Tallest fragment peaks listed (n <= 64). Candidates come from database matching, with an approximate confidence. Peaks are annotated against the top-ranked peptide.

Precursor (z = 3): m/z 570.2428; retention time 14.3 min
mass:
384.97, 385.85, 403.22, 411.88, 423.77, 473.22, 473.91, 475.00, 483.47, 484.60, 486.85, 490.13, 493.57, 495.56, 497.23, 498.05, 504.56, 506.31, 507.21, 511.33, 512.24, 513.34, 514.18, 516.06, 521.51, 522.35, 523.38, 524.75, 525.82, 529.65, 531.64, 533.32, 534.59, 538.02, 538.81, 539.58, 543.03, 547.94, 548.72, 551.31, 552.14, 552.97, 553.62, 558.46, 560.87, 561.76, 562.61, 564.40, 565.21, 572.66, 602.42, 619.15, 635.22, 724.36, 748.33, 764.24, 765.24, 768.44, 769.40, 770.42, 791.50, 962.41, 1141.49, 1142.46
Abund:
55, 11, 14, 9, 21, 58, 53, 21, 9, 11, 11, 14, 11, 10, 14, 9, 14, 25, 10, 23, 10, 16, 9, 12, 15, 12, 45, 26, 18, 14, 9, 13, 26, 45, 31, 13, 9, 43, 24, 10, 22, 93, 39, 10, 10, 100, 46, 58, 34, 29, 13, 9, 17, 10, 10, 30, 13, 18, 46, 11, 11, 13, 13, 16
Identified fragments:
y4	506.31
y5	635.22
y6	764.24
y9(2+)	533.32
z4	490.13
z5	619.15
b9(2+)	473.22
b11(2+)	602.42
c4	403.22
c7 or z6	748.33
c9 or z8	962.41
p-18(3+)	564.40
Candidates, best first:
#1 RAASEESDVEEDEDK	fairly confident
Modified residues: none
Chemical formula: C66H105N19O34
Calculated mass: 1707.7071 Da
Precursor mass error: -0.3 ppm
Share of listed intensity explained: 19%
Backbone bonds with an ion: 5 of 14
From protein: Ribosome biogenesis protein ERB1 (ERB1, Q04660)
Position in protein: 17-31
Species: Saccharomyces cerevisiae
Precursor neutral mass: 1707.707 Da

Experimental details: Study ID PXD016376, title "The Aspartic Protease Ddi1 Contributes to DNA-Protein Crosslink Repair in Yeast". Taxon: Saccharomyces cerevisiae. The study asks whether the conserved aspartic protease Ddi1 helps repair DNA-protein crosslinks in budding yeast. Chromatin from yeast lacking WSS1 and DDI1, complemented with either wild-type DDI1 or the protease-dead ddi1-D220A and treated with hydroxyurea, was compared by SILAC proteomics. Sample conditions: material: chromatin fraction. Proteins were subjected to digestion with trypsin. Spectra were acquired by EThcD fragmentation; the instrument was Orbitrap Fusion. Fragment m/z values are accurate only to about 0.5.